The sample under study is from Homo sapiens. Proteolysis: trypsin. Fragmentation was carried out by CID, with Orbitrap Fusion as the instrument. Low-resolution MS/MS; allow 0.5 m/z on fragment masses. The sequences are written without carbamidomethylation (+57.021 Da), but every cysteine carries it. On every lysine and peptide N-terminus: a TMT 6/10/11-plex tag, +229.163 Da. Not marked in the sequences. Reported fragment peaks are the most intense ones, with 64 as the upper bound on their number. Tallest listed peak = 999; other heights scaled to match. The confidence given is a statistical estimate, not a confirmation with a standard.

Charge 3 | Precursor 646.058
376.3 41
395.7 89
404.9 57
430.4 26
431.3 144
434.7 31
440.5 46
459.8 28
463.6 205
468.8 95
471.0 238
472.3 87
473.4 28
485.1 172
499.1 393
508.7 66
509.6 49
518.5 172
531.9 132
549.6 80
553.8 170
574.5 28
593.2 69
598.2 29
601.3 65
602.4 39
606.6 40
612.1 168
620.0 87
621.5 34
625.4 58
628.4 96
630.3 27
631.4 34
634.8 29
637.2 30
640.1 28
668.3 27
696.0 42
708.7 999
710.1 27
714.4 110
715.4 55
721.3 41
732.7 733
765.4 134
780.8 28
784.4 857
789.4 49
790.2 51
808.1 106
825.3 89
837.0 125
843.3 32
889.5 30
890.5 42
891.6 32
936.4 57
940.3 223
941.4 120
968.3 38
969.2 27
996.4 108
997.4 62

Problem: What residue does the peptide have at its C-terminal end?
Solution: Arginine, symbol R.

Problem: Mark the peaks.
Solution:
472.3	y4
601.3	y5
714.4	y6
843.3	y7
940.3	y8
471.0	y8^2+
463.6	b8^2+
996.4	b9
499.1	b9^2+
612.1	b11^2+
668.3	b12^2+
732.7	b13^2+
789.4	b14^2+
825.3	y7-H2O or b15^2+
473.4	y4 13C
715.4	y6 13C
941.4	y8 13C
997.4	b9 13C

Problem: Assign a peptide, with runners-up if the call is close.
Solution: RALIAGGGAPEIELALR (high, 99%)

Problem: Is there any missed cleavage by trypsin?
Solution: The missed-cleavage count is 1, with no cut after R1.

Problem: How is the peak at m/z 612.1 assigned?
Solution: The peak at m/z 612.1 is the ion b11^2+, which here means the first 11 residues (RALIAGGGAPE), charge 2+.

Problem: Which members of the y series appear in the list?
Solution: y4, y5, y6, y7 and y8.

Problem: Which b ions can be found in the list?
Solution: b8, b9, b11, b12, b13 and b14.